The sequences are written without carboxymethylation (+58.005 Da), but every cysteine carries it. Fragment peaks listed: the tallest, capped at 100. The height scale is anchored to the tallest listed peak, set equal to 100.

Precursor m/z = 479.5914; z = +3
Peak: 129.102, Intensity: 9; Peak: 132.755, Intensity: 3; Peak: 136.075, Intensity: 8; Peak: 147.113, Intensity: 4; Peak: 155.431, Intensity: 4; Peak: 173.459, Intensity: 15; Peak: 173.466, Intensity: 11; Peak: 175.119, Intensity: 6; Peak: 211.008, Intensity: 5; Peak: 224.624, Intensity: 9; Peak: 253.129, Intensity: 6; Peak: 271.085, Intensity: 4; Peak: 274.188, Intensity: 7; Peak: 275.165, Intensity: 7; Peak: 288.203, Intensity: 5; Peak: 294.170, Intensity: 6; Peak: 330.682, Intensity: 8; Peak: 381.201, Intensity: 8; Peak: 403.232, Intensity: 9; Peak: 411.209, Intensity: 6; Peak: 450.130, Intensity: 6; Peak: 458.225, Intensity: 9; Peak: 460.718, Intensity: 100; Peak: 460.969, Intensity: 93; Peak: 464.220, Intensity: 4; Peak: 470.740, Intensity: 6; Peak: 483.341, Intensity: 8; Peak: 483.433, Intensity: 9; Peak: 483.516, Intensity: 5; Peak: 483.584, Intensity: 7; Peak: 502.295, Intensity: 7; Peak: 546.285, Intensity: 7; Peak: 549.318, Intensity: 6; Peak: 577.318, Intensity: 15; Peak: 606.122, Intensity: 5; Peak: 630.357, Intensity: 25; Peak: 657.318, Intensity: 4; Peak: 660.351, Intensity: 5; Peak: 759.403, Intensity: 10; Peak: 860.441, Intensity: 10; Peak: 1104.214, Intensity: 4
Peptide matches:
1. RHSPVTEGAVEVR (high)
Molecular formula: C60H101N21O20
Precursor error: -0.6 ppm
Explained intensity: 24%
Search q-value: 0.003
Order not shown by the fragments: R1-H2, P4-V5, G8-A9
Peak assignments:
mz,ion
175.119,y(1)+
274.188,y(2)+
403.232,y(3)+
502.295,y(4)+
630.357,y(6)+
759.403,y(7)+
860.441,y(8)+
294.170,b(2)+
381.201,b(3)+
577.318,b(5)+
660.351,b(6)-H2O+
330.682,b(6)-H2O++

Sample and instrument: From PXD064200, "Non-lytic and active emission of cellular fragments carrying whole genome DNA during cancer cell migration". Source species: Mus musculus. The study characterises large non-lytic cellular fragments, termed motile vesicles (MoVes), released by migrating cancer cells, and asks whether they carry genomic DNA and distinct proteins. Vesicle proteins isolated from the conditioned medium of mouse 4T1 breast cancer cells were profiled by LC-MS/MS. Only one run is deposited here, so no comparisons are supported. Protein cleavage by trypsin. Tandem mass spectra were obtained on Orbitrap Fusion.